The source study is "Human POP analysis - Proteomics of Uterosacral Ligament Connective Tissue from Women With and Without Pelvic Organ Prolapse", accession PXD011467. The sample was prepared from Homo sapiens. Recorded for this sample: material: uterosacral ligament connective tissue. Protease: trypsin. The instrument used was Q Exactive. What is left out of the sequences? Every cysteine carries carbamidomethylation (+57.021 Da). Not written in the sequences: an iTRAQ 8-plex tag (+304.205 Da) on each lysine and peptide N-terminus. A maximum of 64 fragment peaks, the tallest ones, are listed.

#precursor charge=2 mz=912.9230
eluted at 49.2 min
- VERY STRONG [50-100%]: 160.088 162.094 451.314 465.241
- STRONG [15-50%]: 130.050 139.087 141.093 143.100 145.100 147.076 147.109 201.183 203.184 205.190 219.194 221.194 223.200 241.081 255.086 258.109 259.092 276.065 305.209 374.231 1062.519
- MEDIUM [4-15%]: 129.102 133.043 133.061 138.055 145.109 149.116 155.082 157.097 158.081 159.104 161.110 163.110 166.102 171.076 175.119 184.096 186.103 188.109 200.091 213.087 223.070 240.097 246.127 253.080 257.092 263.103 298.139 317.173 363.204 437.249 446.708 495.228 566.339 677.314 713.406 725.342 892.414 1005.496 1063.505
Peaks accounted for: y1 147.076, b1 465.241, b5 892.414, b6 1005.496, b7 1062.519, y1-17 130.050, y2-18 258.109, y2-17 259.092, a1 437.249, immonium C(cam) 133.043
Top hit: CPDNTLGVDCIEQ
Conf.: high, 99%
Mods: only the fixed ones | Chemical formula: C67[13C]7H121N20[15N]O28S2 | Mass error: -1.2 ppm | Intensity explained: 19% | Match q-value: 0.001 | Measured neutral mass: 1823.831 Da | Cleavage: one end was not made by the enzyme